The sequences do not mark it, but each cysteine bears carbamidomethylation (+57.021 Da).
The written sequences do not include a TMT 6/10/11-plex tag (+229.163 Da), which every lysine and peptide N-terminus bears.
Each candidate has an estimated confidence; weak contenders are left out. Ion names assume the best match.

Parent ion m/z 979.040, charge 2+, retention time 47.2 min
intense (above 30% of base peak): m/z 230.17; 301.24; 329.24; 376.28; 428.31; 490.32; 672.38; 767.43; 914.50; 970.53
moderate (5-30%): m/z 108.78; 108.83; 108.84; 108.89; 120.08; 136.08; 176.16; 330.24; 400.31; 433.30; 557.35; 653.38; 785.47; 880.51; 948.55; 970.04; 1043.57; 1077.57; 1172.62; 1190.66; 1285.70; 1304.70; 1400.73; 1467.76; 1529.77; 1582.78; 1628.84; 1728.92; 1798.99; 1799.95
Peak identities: 376.28 [y1+ +K], 490.32 [y2+ +N], 653.38 [y3+ +Y], 767.43 [y4+ +N], 880.51 [y5+ +L], 1043.57 [y6+ +Y], 1172.62 [y7+ +E], 1285.70 [y8+ +I], 1400.73 [y9+ +D], 1529.77 [y10+ +E], 1628.84 [y11+ +V], 329.24 [b1+ +V], 428.31 [b2+ +V], 557.35 [b3+ +E], 672.38 [b4+ +D], 785.47 [b5+ +I], 914.50 [b6+ +E], 1077.57 [b7+ +Y], 1190.66 [b8+ +L], 1304.70 [b9+ +N], 1467.76 [b10+ +Y], 301.24 [a1+], 400.31 [a2+], 970.04 [p-H2O++], 970.53 [p-NH3++], 136.08 [immonium Y], 230.17 [tag ion]
Best match: VVEDIEYLNYNK
Estimated probability: 0.99
Formula: C84[13C]8H143N17[15N]2O27; Calculated monoisotopic mass: 1956.0610 Da; Explained intensity: 86%; Bonds covered: 11 of 11; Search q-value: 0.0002; Neutral mass: 1956.065 Da; Stretches of unproven order: none

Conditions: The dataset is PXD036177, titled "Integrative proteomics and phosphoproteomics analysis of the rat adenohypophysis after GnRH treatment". The sample material stems from Rattus norvegicus. Experimental condition: material: adenohypophysis; multiplexed conditions: negative control and GnRH (gonadorelin) treated. Enzyme: trypsin. Spectra were acquired by HCD fragmentation; the instrument was Q Exactive HF.